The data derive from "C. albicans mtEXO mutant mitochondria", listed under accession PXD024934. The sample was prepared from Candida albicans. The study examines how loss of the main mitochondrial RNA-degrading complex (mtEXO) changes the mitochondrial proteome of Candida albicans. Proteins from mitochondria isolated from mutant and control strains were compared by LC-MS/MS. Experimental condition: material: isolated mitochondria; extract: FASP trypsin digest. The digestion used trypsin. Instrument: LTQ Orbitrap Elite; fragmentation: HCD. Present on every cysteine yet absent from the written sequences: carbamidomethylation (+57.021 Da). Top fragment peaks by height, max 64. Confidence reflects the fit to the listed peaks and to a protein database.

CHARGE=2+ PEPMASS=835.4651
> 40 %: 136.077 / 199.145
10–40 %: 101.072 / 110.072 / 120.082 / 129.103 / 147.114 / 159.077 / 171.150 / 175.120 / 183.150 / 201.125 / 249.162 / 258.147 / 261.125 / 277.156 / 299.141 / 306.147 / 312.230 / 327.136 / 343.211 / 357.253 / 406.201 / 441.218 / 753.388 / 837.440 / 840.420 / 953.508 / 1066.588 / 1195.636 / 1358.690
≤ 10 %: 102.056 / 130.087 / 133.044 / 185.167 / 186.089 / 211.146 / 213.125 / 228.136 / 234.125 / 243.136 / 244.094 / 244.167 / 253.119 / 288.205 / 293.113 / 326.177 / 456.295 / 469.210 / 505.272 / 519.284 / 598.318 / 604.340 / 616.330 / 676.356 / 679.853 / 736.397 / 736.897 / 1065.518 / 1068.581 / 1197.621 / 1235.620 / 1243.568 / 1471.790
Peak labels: 175.120 y1 | 343.211 y3 | 456.295 y4 | 616.330 y5 | 753.388 y6 | 840.420 y7 | 953.508 y8 | 1066.588 y9 | 1195.636 y10 | 598.318 y10++ | 1358.690 y11 | 679.853 y11++ | 1471.790 y12 | 736.397 y12++ | 199.145 b2 | 312.230 b3 | 604.340 b5 | 171.150 a2 | 183.150 int(IP-CO) | 201.125 int(LS) | 211.146 int(IP) | 243.136 int(EL) | 249.162 int(LY-CO) | 277.156 int(LY) | 293.113 int(YE) | 406.201 int(LYE) | 505.272 int(VLYE) | 519.284 int(LYEL) | 102.056 Imm-E | 110.072 Imm-H | 133.044 Imm-C(cam) | 136.077 Imm-Y | 736.897 y12++ isotope
Shortlist: {"VVLYELLSHCIPAR": "near certain"}
Mods: only the fixed ones | Formula: C76H124N20O20S | Bond coverage: 11 of 13 | Organism: Candida albicans | Measured neutral mass: 1668.916 Da | Order not shown by the fragments: P12-A13